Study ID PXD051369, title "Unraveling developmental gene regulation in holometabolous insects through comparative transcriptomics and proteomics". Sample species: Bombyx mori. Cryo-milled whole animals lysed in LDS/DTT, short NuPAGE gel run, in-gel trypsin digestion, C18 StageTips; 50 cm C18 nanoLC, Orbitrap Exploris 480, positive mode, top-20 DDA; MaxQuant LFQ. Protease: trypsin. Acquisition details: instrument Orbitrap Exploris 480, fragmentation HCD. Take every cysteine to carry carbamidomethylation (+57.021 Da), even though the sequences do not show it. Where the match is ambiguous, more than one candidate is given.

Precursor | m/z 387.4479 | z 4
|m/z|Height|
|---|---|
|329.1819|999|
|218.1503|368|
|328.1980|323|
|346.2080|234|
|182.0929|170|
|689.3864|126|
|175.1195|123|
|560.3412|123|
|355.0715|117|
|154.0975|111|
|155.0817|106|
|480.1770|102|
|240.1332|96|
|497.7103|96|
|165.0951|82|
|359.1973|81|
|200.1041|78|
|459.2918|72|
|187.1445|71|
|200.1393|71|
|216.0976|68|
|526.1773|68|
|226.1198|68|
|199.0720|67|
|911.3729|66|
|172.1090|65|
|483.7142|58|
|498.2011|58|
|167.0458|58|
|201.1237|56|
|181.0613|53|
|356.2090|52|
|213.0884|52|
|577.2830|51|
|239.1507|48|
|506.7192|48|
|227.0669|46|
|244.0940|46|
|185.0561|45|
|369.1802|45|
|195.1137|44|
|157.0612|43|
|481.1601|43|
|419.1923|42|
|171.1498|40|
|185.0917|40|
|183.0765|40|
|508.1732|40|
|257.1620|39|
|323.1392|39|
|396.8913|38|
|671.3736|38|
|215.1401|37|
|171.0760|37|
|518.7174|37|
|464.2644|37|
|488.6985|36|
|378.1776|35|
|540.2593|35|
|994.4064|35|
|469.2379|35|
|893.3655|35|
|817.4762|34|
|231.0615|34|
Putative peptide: NEDDKQKETIQAK
Confidence in the match: 99%
Modifications: none | Elemental formula: C63H107N19O26 | Monoisotopic mass: 1545.7635 Da | Precursor error: -0.6 ppm | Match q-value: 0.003 | Taxon: Bombyx mori | Measured neutral mass: 1545.762 Da | Order taken from the database: N1-E2, D4-Q6, A12-K13
Peak labels: [(165.0951, "y3-NH3++"), (172.1090, "int(QA-CO)"), (187.1445, "int(TI-CO)"), (200.1041, "int(QA)"), (200.1393, "y2-H2O+"), (201.1237, "y2-NH3+"), (215.1401, "int(TI)"), (216.0976, "a2+"), (218.1503, "y2+"), (227.0669, "b2-NH3+"), (231.0615, "int(DD)"), (244.0940, "b2+"), (257.1620, "int(KQ)"), (328.1980, "y3-H2O+"), (329.1819, "y3-NH3+"), (346.2080, "y3+"), (396.8913, "y10+++"), (459.2918, "y4+"), (464.2644, "y8-H2O++"), (560.3412, "y5+"), (671.3736, "y6-H2O+"), (689.3864, "y6+"), (817.4762, "y7+")]